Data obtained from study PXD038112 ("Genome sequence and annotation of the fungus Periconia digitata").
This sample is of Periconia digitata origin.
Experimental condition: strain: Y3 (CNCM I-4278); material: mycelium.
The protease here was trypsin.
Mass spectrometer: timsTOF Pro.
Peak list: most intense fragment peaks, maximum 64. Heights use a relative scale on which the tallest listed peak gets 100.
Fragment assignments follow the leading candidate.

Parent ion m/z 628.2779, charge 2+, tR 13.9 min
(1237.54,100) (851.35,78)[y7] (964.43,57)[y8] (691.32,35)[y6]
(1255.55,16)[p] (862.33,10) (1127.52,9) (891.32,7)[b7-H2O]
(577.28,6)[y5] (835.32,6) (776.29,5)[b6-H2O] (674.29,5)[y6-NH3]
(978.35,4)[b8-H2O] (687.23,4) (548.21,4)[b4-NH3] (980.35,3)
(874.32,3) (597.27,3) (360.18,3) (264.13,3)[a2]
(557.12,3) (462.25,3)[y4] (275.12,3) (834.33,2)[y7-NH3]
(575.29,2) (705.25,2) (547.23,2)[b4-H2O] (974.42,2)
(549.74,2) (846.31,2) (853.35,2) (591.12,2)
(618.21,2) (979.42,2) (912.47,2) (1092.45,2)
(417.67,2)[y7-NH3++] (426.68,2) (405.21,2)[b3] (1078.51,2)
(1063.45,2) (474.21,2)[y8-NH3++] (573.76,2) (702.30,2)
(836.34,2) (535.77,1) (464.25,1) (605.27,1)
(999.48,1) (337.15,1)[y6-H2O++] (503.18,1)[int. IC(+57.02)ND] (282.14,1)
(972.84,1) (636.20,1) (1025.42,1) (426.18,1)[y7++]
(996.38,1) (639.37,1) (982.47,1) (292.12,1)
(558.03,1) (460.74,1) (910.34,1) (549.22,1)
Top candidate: QYIC(+57.02)NDDSIK (99%)
Formula: C52H82N14O20S | Theoretical neutral mass: 1254.5551 Da | Error: -11.0 ppm | Intensity explained: 54% | Bond coverage: 5 of 9 | Organism: Periconia digitata | Observed mass: 1254.541 Da | Order taken from the database: Q1-Y2, D7-K10